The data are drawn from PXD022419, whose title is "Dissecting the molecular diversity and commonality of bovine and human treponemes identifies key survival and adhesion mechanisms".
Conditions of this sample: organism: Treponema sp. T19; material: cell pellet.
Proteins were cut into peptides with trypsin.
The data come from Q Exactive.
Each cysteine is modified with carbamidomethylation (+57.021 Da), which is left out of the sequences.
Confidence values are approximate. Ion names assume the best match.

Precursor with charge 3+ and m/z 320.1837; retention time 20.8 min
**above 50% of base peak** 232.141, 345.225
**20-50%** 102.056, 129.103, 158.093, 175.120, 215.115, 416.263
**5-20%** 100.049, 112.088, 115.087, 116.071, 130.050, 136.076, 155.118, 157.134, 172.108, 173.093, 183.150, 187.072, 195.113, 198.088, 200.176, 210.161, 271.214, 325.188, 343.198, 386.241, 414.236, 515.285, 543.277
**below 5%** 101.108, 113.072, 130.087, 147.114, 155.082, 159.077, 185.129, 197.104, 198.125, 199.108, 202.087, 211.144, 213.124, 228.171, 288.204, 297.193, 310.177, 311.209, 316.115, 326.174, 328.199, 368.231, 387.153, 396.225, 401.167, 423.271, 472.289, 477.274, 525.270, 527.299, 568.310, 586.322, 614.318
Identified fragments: {"232.141": "y2", "345.225": "y3", "175.120": "y1", "416.263": "y4", "102.056": "imm(E)", "215.115": "y2-NH3", "158.093": "y1-NH3", "157.134": "int(AI-CO)", "414.236": "b4", "386.241": "a4", "343.198": "b3", "200.176": "a2", "112.088": "imm(R-NH3)", "543.277": "b5", "187.072": "int(DA)", "325.188": "b3-H2O", "515.285": "a5", "210.161": "b2-H2O", "328.199": "y3-NH3", "159.077": "int(DA-CO)", "316.115": "int(DAE)", "101.108": "a1", "614.318": "b6", "525.270": "b5-H2O", "527.299": "y5-H2O", "185.129": "int(AI)", "396.225": "b4-H2O", "228.171": "b2", "326.174": "b3-NH3", "387.153": "int(DAEA)", "586.322": "a6", "211.144": "b2-NH3", "199.108": "b4-NH3 2+"}
Assignment: KVDAEAIGR
Posterior probability: 0.99
PTMs: none
Formula: C40H71N13O14
Intensity explained: 72%
Backbone bonds with an ion: 7 of 8
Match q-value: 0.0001
Protein: Outer membrane protein (HMPREF9195_01346, A0AA87NLU8)